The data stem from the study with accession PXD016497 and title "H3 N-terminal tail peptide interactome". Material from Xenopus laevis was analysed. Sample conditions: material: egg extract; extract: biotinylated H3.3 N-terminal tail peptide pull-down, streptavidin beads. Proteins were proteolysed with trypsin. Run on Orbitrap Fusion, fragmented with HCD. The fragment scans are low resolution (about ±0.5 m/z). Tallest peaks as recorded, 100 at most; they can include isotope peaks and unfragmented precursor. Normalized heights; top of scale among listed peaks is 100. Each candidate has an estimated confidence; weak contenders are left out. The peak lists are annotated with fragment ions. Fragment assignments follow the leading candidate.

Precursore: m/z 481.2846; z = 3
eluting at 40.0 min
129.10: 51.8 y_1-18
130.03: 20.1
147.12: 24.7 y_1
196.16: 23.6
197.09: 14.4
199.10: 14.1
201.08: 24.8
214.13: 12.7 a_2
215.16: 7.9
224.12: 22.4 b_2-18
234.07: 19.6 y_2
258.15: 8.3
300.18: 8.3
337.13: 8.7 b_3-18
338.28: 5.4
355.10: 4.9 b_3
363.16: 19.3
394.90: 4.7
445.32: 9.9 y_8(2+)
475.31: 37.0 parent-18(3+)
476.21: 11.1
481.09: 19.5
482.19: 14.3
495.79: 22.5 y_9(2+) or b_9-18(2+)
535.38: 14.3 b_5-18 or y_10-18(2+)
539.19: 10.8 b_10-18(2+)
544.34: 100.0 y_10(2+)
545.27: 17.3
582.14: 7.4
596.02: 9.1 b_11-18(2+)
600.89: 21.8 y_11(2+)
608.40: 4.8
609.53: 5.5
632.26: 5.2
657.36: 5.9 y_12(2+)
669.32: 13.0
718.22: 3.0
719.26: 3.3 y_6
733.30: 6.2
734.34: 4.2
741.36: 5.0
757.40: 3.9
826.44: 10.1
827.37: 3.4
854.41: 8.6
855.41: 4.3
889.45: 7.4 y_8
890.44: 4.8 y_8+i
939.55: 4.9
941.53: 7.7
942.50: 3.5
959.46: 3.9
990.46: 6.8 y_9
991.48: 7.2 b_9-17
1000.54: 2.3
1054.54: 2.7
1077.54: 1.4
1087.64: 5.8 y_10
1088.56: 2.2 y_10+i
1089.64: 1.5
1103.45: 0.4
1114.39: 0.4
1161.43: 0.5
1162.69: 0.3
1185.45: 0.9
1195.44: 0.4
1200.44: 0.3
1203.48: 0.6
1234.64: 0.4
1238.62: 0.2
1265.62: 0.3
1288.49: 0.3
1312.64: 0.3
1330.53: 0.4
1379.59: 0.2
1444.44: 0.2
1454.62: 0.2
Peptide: QLLPTGLRESISK 99%
Elemental formula: C63H112N18O20; Stretches of unproven order: G6-L7, R8-I11